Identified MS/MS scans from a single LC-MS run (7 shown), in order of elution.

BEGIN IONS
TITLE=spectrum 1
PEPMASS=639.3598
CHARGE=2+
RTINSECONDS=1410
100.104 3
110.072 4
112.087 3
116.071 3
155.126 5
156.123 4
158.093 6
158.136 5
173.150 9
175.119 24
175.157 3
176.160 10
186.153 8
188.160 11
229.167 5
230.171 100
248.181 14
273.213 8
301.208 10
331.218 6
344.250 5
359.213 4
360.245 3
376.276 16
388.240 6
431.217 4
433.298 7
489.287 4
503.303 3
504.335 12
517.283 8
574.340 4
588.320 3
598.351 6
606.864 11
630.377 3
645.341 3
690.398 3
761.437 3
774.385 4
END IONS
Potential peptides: {"(+229.16)-ASEAGEAGK(+229.16)": 0.99}
Elemental formula: C48[13C]8H94N12[15N]2O19
Bonds covered: 8 of 8
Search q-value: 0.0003
Taxon: Emiliania huxleyi
Order taken from the database: none
Matched peaks: [(230.171, "intact tag"), (273.213, "a1"), (301.208, "b1"), (360.245, "a2"), (376.276, "y1"), (388.240, "b2"), (433.298, "y2"), (489.287, "a3"), (504.335, "y3"), (517.283, "b3"), (588.320, "b4"), (645.341, "b5"), (690.398, "y5"), (761.437, "y6"), (774.385, "b6")]

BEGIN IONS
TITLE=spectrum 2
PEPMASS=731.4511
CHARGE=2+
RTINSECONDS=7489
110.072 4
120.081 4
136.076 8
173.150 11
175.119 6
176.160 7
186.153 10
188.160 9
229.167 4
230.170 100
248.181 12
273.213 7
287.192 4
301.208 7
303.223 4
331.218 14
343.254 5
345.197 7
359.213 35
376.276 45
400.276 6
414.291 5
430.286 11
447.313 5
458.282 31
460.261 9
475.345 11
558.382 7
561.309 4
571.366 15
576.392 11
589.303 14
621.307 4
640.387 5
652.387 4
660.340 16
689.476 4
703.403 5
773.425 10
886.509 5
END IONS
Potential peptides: {"(+229.16)-TEEALITVK(+229.16)": 0.99}
Elemental formula: C60[13C]8H118N12[15N]2O20
Bonds covered: 8 of 8
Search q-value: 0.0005
Order taken from the database: none
Matched peaks: [(230.170, "intact tag"), (303.223, "a1"), (331.218, "b1"), (376.276, "y1"), (460.261, "b2"), (475.345, "y2"), (558.382, "y3-H2O"), (561.309, "a3"), (576.392, "y3"), (589.303, "b3"), (660.340, "b4"), (689.476, "y4"), (773.425, "b5"), (886.509, "b6")]

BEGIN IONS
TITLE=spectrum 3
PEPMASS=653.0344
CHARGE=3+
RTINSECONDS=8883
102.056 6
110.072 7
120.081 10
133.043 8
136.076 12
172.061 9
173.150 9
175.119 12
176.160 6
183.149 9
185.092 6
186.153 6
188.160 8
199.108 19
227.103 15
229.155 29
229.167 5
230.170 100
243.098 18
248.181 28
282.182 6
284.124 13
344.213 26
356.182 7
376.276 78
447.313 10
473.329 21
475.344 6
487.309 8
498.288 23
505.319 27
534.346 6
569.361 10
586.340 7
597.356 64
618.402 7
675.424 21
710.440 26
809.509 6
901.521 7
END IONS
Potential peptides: {"(+229.16)-NPGVLVC(+57.02)SPEGLEK(+229.16)": 0.99}
Elemental formula: C80[13C]8H147N19[15N]2O26S
Bonds covered: 10 of 13
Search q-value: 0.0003
Order taken from the database: P2-G3, C7-S8, P9-E10
Matched peaks: [(102.056, "imm(E)"), (133.043, "imm(C(cam))"), (185.092, "int SP"), (199.108, "int PE-CO"), (227.103, "int PE"), (230.170, "intact tag"), (284.124, "int PEG"), (344.213, "b1"), (376.276, "y1"), (487.309, "y2-H2O"), (498.288, "b3"), (505.319, "y2"), (569.361, "a4"), (597.356, "b4"), (618.402, "y3"), (675.424, "y4"), (710.440, "b5"), (809.509, "b6"), (901.521, "y6")]

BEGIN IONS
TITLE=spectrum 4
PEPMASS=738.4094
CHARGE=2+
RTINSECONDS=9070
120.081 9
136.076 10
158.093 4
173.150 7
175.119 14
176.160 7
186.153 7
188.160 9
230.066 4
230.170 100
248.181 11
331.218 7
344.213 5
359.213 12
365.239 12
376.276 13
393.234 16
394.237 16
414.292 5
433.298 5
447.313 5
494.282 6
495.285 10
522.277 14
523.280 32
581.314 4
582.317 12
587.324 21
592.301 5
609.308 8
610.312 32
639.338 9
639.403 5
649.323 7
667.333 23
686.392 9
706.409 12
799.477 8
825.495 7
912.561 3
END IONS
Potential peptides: {"(+229.16)-ELDVLLM(+15.99)QNR": 0.99}
Elemental formula: C60[13C]4H111N16[15N]O20S
Bonds covered: 6 of 9
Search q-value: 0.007
Taxon: Emiliania huxleyi
Order taken from the database: L2-D3, M7-N9
Matched peaks: [(158.093, "y1-NH3"), (175.119, "y1"), (230.170, "intact tag"), (331.218, "a1"), (359.213, "b1"), (587.324, "b3"), (686.392, "b4"), (706.409, "precursor-CH4SO²⁺"), (799.477, "b5"), (825.495, "y7-CH4SO"), (912.561, "b6")]

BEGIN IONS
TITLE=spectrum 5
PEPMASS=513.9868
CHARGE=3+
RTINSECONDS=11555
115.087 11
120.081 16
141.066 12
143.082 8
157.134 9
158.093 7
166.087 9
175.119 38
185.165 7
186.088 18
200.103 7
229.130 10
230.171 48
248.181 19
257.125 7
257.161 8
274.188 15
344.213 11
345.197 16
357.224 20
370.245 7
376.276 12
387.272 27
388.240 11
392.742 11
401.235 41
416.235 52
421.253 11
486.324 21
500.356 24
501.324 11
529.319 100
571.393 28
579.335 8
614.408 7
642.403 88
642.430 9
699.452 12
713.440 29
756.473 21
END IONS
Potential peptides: {"(+229.16)-DALLAAGGAALLVR": 0.99}
Elemental formula: C66[13C]4H123N18[15N]O19
Bonds covered: 13 of 13
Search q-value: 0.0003
Taxon: Emiliania huxleyi
Order taken from the database: none
Matched peaks: [(115.087, "int AA-CO"), (143.082, "int AA"), (158.093, "y1-NH3"), (175.119, "y1"), (186.088, "int AGG"), (200.103, "int AAG"), (230.171, "intact tag"), (257.125, "int AAGG"), (257.161, "y2-NH3"), (274.188, "y2"), (345.197, "b1"), (370.245, "y3-NH3"), (387.272, "y3"), (388.240, "a2"), (416.235, "b2"), (500.356, "y4"), (501.324, "a3"), (529.319, "b3"), (571.393, "y5"), (614.408, "a4"), (642.403, "b4"), (642.430, "y6"), (699.452, "y7"), (713.440, "b5"), (756.473, "y8")]

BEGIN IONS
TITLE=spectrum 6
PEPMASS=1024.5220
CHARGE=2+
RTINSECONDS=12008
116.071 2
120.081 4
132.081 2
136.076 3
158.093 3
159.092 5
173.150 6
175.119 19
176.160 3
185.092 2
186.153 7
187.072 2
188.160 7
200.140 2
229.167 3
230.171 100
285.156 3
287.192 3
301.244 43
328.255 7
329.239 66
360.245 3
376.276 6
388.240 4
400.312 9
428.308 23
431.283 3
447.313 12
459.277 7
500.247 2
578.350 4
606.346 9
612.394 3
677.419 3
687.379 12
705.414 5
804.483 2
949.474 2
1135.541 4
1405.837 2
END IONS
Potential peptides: {"(+229.16)-VVPSWDGEFDAVNLDR": 0.90}
Elemental formula: C89[13C]4H139N22[15N]O29
Bonds covered: 7 of 15
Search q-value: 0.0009
Order taken from the database: P3-S4, W5-D6, G7-E8, F9-D10, A11-D15
Matched peaks: [(120.081, "imm(F)"), (158.093, "y1-NH3"), (159.092, "imm(W)"), (175.119, "y1"), (185.092, "int PS"), (187.072, "int GE"), (230.171, "intact tag"), (285.156, "int AVN"), (301.244, "a1"), (329.239, "b1"), (400.312, "a2"), (428.308, "b2"), (500.247, "y4-NH3"), (612.394, "b4"), (687.379, "y6"), (949.474, "y8"), (1135.541, "y10")]

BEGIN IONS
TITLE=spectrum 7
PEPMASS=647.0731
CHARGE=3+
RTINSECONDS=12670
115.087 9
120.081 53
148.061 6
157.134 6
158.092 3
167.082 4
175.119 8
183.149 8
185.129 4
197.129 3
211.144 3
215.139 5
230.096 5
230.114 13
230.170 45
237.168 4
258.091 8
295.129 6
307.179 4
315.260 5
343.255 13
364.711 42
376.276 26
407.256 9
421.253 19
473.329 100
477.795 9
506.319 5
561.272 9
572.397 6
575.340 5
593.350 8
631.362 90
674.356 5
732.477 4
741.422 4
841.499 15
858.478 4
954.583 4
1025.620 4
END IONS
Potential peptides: {"(+229.16)-LSSNPLLAITQVPK(+229.16)": 0.99}
Elemental formula: C83[13C]8H157N19[15N]2O24
Bonds covered: 8 of 13
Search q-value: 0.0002
Order taken from the database: S2-N4, P5-L6, I9-Q11
Matched peaks: [(157.134, "int LA-CO"), (183.149, "int PL-CO"), (185.129, "int LA"), (197.129, "int VP"), (211.144, "int PL"), (215.139, "int IT"), (230.114, "int TQ"), (230.170, "intact tag"), (237.168, "y2²⁺"), (315.260, "a1"), (343.255, "b1"), (376.276, "y1"), (473.329, "y2"), (572.397, "y3"), (631.362, "b4"), (841.499, "b6"), (954.583, "b7"), (1025.620, "b8")]

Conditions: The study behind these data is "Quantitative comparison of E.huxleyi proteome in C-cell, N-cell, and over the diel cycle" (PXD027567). Organism: Emiliania huxleyi. Enzyme used for proteolysis: trypsin. How were the spectra acquired? On Q Exactive HF, using HCD.